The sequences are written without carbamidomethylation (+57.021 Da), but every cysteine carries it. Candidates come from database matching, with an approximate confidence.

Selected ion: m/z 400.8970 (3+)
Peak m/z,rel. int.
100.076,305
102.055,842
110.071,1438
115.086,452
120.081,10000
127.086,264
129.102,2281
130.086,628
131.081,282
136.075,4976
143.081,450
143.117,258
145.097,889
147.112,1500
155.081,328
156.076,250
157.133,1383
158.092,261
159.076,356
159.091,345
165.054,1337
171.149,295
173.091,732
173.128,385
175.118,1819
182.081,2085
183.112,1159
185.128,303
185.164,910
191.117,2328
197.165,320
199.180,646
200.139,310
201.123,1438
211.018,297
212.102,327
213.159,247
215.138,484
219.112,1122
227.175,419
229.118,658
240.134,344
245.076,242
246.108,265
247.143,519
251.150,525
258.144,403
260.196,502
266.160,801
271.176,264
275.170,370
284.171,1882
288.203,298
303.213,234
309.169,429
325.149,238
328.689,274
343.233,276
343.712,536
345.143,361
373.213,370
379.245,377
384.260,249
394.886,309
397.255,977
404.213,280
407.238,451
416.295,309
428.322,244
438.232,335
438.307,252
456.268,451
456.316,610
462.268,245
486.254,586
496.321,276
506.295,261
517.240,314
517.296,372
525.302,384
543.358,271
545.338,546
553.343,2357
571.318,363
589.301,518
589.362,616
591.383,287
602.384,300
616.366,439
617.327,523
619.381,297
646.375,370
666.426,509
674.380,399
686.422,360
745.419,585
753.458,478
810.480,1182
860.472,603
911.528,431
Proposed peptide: FAATGSLGVIHK (99%)
Modified residues: none
Calculated mass: 1199.6663 Da
Precursor mass error: +2.4 ppm
Explained intensity: 42%
Cleavages seen: 10 of 11
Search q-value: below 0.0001
Protein: 26S proteasome non-ATPase regulatory subunit 1 (LOC116295565, A0A6P8I2Z3)
Position in protein: 415-426
Order taken from the database: F1-A2
Identified fragments:
110.071 → imm H
120.081 → imm F
129.102 → y1-H2O
130.086 → y1-NH3
147.112 → y1
191.117 → a2
219.112 → b2
240.134 → GSL-H2O internal
246.108 → TGS internal
258.144 → GSL internal
266.160 → y2-H2O
284.171 → y2
379.245 → y3-H2O
397.255 → y3
407.238 → GVIH internal
456.268 → y9^2
496.321 → y4
517.240 → b6-H2O
553.343 → y5
666.426 → y6
753.458 → y7
810.480 → y8
911.528 → y9

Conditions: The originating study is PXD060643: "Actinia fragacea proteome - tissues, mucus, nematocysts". Sample species: Actinia fragacea. Recorded for this sample: material: nematocysts; extract: SDT buffer protein extract, trypsin digest. Cleavage enzyme: trypsin. Spectra from Q Exactive HF.